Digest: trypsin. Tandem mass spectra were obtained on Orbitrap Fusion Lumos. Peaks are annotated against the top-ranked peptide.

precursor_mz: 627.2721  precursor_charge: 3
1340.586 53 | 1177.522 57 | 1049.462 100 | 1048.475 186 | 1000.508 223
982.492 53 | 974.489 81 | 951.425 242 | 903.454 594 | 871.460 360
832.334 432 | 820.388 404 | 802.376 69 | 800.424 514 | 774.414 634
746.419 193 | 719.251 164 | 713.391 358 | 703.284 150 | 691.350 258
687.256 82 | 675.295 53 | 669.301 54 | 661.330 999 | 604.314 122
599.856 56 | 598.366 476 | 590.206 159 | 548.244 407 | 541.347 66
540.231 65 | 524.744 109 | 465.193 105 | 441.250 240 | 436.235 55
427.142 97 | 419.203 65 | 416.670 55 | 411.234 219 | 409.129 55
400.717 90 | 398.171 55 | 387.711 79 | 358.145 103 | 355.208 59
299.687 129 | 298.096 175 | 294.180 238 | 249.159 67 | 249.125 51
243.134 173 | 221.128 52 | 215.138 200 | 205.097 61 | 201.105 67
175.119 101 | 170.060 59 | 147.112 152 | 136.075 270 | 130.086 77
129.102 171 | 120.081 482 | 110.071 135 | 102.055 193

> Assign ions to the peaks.
y1 (147.112), y2 (294.180), y3 (441.250), y3²⁺ (221.128), y4 (604.314), y5 (691.350), y6 (820.388), y7 (951.425), y8 (1048.475), y8²⁺ (524.744), y9 (1177.522), y10 (1340.586), b2 (243.134), b4 (540.231), b5 (703.284), b6 (832.334), b6²⁺ (416.670), b7²⁺ (465.193), y1-H2O (129.102), y1-NH3 (130.086), y6-H2O (802.376), a2 (215.138), a5 (675.295), EPM internal (358.145), SYF internal (398.171), EC[Carbamidomethyl]H-H2O internal (409.129), EC[Carbamidomethyl]H internal (427.142), EC[Carbamidomethyl]HY internal (590.206), immonium E (102.055), immonium H (110.071), immonium F (120.081), immonium Y (136.075)

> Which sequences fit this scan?
IEC[Carbamidomethyl]HYEPMESYFFK
How sure: 0.99

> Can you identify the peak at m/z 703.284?
The ion b5 accounts for m/z 703.284: the first 5 residues (IECHY), charge 1+.

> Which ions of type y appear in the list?
y1, y2, y3, y4, y5, y6, y7, y8, y9 and y10.

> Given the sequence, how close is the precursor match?
Computed m/z 627.2725, giving -0.6 ppm error.